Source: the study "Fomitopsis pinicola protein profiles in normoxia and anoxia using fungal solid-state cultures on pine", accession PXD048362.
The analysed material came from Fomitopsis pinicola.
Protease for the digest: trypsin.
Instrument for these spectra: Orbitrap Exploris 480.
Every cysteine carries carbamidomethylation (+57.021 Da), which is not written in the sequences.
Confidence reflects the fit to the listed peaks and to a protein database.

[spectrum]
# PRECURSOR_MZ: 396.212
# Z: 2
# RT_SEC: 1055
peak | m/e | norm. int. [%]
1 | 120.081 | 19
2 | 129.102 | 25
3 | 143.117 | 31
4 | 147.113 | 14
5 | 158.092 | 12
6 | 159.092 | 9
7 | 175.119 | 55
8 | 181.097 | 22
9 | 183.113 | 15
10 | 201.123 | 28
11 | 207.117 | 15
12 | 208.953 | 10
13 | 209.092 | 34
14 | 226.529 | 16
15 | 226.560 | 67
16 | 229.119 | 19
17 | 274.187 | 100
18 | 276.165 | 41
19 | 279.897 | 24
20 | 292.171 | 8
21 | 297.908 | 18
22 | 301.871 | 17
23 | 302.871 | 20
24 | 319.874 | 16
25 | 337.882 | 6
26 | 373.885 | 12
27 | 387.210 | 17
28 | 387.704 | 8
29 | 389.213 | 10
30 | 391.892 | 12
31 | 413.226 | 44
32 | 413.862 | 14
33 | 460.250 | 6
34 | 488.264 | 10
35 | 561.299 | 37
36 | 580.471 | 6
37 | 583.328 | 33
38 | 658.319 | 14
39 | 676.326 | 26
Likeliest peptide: [Gln->pyro-Glu]-QPGLHTR
Confidence in the match: high, 95%
Stretches of unproven order: Q1-P2, G3-L4
Peaks accounted for: y1-NH3+ 158.092; y1+ 175.119; a2+ 181.097; b2+ 209.092; y2+ 276.165; y5++ 292.171; p-H2O++ 387.210; p-NH3++ 387.704; y3+ 413.226; y5+ 583.328